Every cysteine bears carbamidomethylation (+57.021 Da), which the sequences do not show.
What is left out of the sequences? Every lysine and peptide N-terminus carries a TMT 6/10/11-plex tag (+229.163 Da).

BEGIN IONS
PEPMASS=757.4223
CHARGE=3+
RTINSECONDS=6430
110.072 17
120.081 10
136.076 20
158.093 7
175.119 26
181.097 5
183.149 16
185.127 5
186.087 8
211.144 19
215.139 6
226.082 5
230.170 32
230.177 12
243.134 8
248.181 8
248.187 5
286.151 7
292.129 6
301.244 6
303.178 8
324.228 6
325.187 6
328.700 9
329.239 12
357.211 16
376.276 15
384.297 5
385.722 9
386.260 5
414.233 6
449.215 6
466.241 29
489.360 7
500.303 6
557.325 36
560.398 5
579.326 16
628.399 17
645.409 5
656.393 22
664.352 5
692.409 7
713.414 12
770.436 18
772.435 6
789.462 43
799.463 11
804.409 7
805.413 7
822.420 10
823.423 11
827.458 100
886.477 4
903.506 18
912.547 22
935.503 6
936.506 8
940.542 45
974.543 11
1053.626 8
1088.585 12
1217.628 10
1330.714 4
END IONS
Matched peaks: 136.076 imm. Y, 158.093 y1-NH3, 175.119 y1, 183.149 internal PL-CO, 186.087 internal NA, 211.144 internal PL, 215.139 internal LE-CO, 230.170 whole tag, 243.134 internal LE, 286.151 y2-NH3, 292.129 internal YQ, 301.244 a1, 303.178 y2, 324.228 internal PLI, 325.187 internal NPL, 329.239 b1, 386.260 b2, 449.215 y3-NH3, 466.241 y3, 500.303 b4, 557.325 b5, 579.326 y4, 628.399 a6, 656.393 b6, 692.409 y5, 713.414 b7, 770.436 b8, 772.435 y6-NH3, 789.462 y6, 799.463 a9, 827.458 b9, 886.477 y7-NH3, 903.506 y7, 912.547 a10, 940.542 b10, 974.543 y8, 1053.626 b11, 1088.585 y9, 1217.628 y10, 1330.714 y11
Top hit: VGGGGVGGGLLENANPLIYQR 99%
Modified residues: only the fixed ones; Calculated mass: 2269.2382 Da; Error: +3.0 ppm; Intensity explained: 77%; Backbone bonds with an ion: 19 of 20; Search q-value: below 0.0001; Protein: Cytosolic iron-sulfur assembly component 2B (CIAO2B, Q9Y3D0); Location: 2-22; Organism: Homo sapiens; Observed mass: 2269.245 Da

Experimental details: organism=Homo sapiens. Sample details: run type: fraction series; material: cells; fraction: 6. Proteolysis: trypsin. Spectra were recorded on Q Exactive HF using HCD fragmentation.